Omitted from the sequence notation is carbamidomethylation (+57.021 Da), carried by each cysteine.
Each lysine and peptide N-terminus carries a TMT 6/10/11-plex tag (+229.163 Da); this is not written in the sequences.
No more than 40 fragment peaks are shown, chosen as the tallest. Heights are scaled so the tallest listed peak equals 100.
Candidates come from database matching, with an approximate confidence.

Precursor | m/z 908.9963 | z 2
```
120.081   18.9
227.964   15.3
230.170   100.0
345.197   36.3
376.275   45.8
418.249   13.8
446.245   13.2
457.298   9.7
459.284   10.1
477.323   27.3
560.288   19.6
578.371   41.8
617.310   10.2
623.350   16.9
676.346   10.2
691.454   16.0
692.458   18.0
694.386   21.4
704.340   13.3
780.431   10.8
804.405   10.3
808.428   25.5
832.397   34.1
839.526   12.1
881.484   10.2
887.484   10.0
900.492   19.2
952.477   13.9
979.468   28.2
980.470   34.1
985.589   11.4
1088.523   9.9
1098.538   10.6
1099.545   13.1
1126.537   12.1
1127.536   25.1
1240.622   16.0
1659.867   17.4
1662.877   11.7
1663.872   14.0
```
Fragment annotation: 376.275 -> y1 +K | 477.323 -> y2 +T | 578.371 -> y3 +T | 691.454 -> y4 +I | 985.589 -> y6 +FF | 345.197 -> b1 +D | 446.245 -> b2 +T | 560.288 -> b3 +N | 617.310 -> b4 +G | 704.340 -> b5 +S | 832.397 -> b6 +Q | 979.468 -> b7 +F | 1126.537 -> b8 +F | 418.249 -> a2 | 676.346 -> a5 | 804.405 -> a6 | 1098.538 -> a8 | 120.081 -> imm(F) | 230.170 -> whole tag | 980.470 -> b7 M+1 | 1099.545 -> a8 M+1
Top hit: DTNGSQFFITTK, very strong
Modified residues: only the fixed ones | Molecular formula: C76[13C]8H131N17[15N]2O25 | Theoretical neutral mass: 1815.9773 Da | Error: +0.4 ppm | Order taken from the database: none

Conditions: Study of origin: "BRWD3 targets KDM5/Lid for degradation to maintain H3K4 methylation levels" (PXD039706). Species: Drosophila melanogaster. Sample details: material: embryos; time: 18-24 h after egg laying; extract: anti-HA immunoprecipitation; mixed conditions: BRWD3-HA IP and Oregon-R control IP, 3 replicates each. Protease for the digest: trypsin. Fragment spectra were generated by HCD and measured on Orbitrap Fusion.